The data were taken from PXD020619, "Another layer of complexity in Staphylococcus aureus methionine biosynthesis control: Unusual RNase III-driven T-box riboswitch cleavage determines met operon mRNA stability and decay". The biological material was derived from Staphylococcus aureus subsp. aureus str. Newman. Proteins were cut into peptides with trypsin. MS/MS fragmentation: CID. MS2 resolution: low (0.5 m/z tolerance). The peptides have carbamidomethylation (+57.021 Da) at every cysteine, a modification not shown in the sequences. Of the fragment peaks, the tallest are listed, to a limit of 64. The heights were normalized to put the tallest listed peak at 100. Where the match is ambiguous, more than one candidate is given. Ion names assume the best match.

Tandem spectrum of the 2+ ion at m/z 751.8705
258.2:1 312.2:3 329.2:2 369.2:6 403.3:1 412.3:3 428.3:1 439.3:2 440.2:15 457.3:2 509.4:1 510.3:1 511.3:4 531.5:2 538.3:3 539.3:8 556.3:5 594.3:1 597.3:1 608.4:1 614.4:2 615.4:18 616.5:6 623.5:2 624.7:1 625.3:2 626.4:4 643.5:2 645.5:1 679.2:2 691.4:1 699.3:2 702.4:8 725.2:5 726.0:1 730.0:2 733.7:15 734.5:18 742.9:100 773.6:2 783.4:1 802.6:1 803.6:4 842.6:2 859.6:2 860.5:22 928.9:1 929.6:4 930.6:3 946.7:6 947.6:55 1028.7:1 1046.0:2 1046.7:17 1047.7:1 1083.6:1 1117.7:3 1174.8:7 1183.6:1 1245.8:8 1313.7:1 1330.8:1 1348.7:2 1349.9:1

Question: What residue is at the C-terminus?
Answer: K, that is, lysine.

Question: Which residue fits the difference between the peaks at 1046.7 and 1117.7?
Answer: For a gap of 71.0, the match is alanine (A), with residue mass 71.0.

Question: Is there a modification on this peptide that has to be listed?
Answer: Yes, this peptide has a heavy SILAC label on K15.

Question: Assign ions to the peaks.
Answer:
645.5  y5
702.4  y6 +G
803.6  y7 +T
860.5  y8 +G
947.6  y9 +S
1046.7  y10 +V
1117.7  y11 +A
1174.8  y12 +G
1245.8  y13 +A
457.3  b5
556.3  b6 +V
643.5  b7 +S
1348.7  b14
929.6  y9-H2O
312.2  b3-NH3
369.2  b4-NH3
440.2  b5-NH3
538.3  b6-H2O
539.3  b6-NH3
626.4  b7-NH3
615.4  a7
742.9  precursor-H2O++
1047.7  y10 M+1
1349.9  b14 M+1

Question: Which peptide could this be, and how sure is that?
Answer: {"QEAGAVSGTGNQTFK(+8.01)": "near certain, 99%"}

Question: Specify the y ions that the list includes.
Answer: y5, y6, y7, y8, y9, y10, y11, y12 and y13.

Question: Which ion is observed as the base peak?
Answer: At m/z 742.9: precursor-H2O++, corresponding to the whole peptide after loss of water.